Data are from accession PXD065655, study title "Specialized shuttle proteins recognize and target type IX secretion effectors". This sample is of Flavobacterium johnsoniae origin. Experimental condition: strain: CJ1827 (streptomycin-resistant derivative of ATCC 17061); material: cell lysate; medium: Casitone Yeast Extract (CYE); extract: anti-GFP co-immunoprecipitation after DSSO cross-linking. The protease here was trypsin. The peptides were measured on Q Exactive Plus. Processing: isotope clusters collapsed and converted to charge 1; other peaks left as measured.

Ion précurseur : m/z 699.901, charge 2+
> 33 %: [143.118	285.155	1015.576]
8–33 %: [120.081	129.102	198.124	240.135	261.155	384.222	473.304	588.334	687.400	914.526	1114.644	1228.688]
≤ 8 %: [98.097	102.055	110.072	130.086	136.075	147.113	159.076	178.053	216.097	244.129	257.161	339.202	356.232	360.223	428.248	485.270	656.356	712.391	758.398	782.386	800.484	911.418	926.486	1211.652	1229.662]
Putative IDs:
1) [Carbamidomethyl]-LNVTNLVDLVNK	85%
Theoretical neutral mass: 1397.7878 Da | Share of listed intensity explained: 78% | Neutral mass: 1397.787 Da
Ion assignments: y1 = 147.113, y2 = 261.155, y3 = 360.223, y4 = 473.304, y5 = 588.334, y6 = 687.400, y7 = 800.484, y8 = 914.526, y9 = 1015.576, y10 = 1114.644, y11 = 1228.688, b2 = 285.155, b3 = 384.222, b4 = 485.270, b6 = 712.391, b8 = 926.486, y1-H2O = 129.102, y1-NH3 = 130.086, y2-NH3 = 244.129, y11-NH3 = 1211.652, a1 = 143.118, a2 = 257.161, a3 = 356.232, int. TN = 216.097, int. VTNL = 428.248